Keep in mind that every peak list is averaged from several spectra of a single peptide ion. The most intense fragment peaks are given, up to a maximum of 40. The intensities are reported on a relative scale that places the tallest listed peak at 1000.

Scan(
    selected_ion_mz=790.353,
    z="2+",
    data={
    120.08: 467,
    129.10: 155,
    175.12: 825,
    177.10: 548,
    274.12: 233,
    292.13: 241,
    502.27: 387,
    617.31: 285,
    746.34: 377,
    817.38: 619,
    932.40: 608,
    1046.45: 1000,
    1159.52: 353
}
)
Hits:
  GFSELNDAEDQAQR - 0.99
Modifications: none; Intensity explained: 93%; Bonds covered: 8 of 13; Source protein: Lysine--tRNA ligase (lysS, P0A8N3); Position in protein: 426-439; Taxon: Escherichia coli
What each peak is:
- imm. F, 120.08
- y1, 175.12
- a2, 177.10
- b3-H2O, 274.12
- b3, 292.13
- y4, 502.27
- y6, 746.34
- y7, 817.38
- y8, 932.40
- y9, 1046.45
- y10, 1159.52

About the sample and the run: The sample derives from Escherichia coli. Fragmentation technique: HCD.